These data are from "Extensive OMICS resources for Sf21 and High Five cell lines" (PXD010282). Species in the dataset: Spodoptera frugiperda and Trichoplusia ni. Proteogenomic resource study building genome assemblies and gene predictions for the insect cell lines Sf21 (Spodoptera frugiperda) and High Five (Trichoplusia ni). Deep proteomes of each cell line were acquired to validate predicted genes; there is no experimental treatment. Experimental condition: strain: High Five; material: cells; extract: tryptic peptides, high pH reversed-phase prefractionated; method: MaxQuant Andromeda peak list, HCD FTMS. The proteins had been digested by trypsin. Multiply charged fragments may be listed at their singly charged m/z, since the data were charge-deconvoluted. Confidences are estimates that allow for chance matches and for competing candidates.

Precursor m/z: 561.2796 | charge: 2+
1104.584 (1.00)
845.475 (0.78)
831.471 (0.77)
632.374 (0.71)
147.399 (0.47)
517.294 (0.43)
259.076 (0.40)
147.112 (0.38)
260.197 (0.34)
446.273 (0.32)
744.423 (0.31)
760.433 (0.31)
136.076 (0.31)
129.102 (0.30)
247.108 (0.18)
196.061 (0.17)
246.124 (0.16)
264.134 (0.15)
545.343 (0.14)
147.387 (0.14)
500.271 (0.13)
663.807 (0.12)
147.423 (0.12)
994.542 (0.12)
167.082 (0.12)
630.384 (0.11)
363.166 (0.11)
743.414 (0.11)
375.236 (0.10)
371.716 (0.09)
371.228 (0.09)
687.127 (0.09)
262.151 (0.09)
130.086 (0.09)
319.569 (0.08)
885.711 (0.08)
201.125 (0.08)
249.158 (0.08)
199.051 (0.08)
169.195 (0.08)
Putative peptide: EM[Oxidation]TNIQELK
Confidence: high, 99%
Molecular formula: C46H80N12O18S
Calculated monoisotopic mass: 1120.5434 Da
Precursor error: +1.1 ppm
Bond coverage: 6 of 8
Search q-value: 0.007
Order taken from the database: E1-M2, Q6-E7
Peak annotations: y1 +K = 147.112; y2 +L = 260.197; y4 +QE = 517.294; y5 +I = 630.384; y6 +N = 744.423; y7 +T = 845.475; y1-18 = 129.102; y1-17 = 130.086; y3-18 = 371.228; y4-17 = 500.271; b2-18 = 259.076